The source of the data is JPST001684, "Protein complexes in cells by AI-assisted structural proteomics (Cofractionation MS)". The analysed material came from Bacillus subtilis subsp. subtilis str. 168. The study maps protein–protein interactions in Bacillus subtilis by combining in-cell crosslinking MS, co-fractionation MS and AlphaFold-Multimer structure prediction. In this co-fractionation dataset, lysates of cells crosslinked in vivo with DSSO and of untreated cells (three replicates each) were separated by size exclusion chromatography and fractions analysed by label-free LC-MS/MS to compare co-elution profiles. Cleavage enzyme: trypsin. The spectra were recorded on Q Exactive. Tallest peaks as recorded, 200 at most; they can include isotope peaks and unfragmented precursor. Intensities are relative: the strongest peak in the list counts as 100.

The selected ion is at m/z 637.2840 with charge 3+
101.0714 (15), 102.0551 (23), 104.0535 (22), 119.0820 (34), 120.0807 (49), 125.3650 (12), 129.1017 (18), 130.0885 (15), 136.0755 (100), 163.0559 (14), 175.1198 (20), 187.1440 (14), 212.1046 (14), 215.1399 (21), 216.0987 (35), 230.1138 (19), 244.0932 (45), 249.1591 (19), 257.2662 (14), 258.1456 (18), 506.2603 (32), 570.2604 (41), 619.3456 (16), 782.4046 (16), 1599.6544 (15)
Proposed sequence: NEMMDTITQYIFEM[+15.9949]K, low, 60%; other, low, 40%
Observed mass: 1908.830 Da
Fragment matches:
136.0755,immonium Y
120.0807,immonium F
244.0932,b(2)+
570.2604,y(4)+
216.0987,a(2)+
506.2603,y(4)-CH4SO+
102.0551,immonium E
104.0535,immonium M
215.1399,int(TI)
230.1138,int(TQ)
129.1017,y(1)-H2O+
619.3456,y(5)-CH4SO+
782.4046,y(6)-CH4SO+
101.0714,immonium Q
1599.6544,b(13)-NH3+
130.0885,y(1)-NH3+
187.1440,int(TI-CO)
212.1046,int(TQ-H2O)